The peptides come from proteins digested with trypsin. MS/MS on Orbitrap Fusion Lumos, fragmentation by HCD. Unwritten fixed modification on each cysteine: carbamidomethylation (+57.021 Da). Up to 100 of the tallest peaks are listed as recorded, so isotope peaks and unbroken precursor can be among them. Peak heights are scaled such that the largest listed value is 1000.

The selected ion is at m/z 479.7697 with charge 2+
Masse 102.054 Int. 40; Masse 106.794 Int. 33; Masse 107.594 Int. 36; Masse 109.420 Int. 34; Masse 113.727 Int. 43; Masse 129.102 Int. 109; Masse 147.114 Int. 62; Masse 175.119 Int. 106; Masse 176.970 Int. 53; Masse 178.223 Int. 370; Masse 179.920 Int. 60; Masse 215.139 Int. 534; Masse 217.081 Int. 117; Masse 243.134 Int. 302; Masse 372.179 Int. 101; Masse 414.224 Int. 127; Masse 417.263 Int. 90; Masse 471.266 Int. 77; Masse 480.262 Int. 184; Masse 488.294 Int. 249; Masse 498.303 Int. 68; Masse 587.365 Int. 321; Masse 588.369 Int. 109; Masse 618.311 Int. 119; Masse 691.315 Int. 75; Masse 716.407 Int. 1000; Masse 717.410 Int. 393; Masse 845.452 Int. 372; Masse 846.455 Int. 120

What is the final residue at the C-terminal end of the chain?
The residue is arginine (R).

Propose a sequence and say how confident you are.
1. LEEVAK(+114.04)R (99%)

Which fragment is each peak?
y1 175.119 | y2 417.263 | y3 488.294 | y4 587.365 | y5 716.407 | y6 845.452 | b2 243.134 | b3 372.179 | y3-NH3 471.266 | y6-H2O++ 414.224 | a2 215.139 | E immonium 102.054 | y4 M+1 588.369 | y5 M+1 717.410 | y6 M+1 846.455

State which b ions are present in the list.
b2 and b3.

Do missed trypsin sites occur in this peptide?
The peptide contains none.

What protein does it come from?
Cytochrome b5 type B (CYB5B, O43169), residues 29 to 35.

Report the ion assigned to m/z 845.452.
The identity of the m/z 845.452 peak is y6: the last 6 residues (EEVAKR), charge 1+.